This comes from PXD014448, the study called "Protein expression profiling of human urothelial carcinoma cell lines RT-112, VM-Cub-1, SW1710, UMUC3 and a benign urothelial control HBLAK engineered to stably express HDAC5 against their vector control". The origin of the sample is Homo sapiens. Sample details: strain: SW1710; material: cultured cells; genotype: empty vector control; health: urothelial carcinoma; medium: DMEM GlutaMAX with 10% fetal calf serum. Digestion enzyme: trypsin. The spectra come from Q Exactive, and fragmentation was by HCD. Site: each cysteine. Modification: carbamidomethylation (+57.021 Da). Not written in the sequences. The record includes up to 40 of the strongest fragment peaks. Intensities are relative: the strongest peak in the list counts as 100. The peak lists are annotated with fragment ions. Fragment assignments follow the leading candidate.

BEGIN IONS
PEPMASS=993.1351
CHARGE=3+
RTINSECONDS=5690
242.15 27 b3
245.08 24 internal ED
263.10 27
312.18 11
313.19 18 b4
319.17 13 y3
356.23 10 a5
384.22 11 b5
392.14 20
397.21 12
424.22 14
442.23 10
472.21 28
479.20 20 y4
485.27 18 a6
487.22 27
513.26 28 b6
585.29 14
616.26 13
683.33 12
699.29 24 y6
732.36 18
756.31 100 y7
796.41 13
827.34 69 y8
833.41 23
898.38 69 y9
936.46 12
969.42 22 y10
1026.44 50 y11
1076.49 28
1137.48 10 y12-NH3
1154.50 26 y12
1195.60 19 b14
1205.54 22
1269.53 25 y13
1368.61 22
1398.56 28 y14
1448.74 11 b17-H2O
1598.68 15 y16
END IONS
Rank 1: GLAAAEPTAN(deam)GGLALASIEDQGAAAGGYCGSR, probability 85%
Calculated mass: 2976.3883 Da
Bonds covered: 17 of 31
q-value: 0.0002
Organism: Homo sapiens
Order not shown by the fragments: G1-A3, P7-A14, L15-A16, S17-I18, G27-Y28, G30-R32